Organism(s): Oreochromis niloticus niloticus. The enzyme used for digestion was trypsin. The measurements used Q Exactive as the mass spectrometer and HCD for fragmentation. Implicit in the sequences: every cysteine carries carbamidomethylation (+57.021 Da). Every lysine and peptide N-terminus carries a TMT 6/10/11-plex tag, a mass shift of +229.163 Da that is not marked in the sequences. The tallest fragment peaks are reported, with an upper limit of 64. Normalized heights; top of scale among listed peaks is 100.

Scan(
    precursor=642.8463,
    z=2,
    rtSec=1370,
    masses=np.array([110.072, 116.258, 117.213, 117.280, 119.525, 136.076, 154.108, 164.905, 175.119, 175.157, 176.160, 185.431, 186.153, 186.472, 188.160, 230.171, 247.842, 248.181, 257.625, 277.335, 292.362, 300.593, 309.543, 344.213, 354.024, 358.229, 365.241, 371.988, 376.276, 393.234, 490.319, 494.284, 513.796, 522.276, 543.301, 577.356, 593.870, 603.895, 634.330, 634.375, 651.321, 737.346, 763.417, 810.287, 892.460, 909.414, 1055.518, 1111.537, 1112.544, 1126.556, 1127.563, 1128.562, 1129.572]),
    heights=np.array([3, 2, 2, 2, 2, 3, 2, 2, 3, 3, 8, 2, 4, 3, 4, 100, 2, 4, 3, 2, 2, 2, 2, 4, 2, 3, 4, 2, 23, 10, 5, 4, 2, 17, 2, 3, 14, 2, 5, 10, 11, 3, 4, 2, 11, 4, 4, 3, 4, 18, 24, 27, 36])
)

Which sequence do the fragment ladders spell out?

The neutral mass calculated from the precursor m/z 642.8463 and charge 2+ is 1283.678 Da.

From the C-terminus, the y series, with water plus one proton (19.018) as its origin:
y1 376.276: +357.258 = K(+229.16)
y2 490.319: +114.043 = N
y3 577.356: +87.037 = S
y4 634.375: +57.019 = G
y5 763.417: +129.042 = E
y6 892.460: +129.043 = E
Subtract the last y ion from the whole peptide (MH+): 392.23 = Y with the terminal +229.16

b ions in order from the N-terminus, measured from a proton (1.007):
b1 393.234: +392.227 = Y with the terminal +229.16
b2 522.276: +129.042 = E
b3 651.321: +129.045 = E
b? 909.414: +258.093 = tentatively E + E
MH+ - H2O - last b ion: 357.26 = K(+229.16)

The matched peptide reads YEEGSNK and has a calculated mass of 1283.676 Da.

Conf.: very high, 99%
Annotated peaks: 136.076 imm(Y); 230.171 whole tag; 365.241 a1; 376.276 y1; 393.234 b1; 490.319 y2; 494.284 a2; 522.276 b2; 577.356 y3; 634.330 precursor-NH3 2+; 634.375 y4; 651.321 b3; 763.417 y5; 892.460 y6; 909.414 b6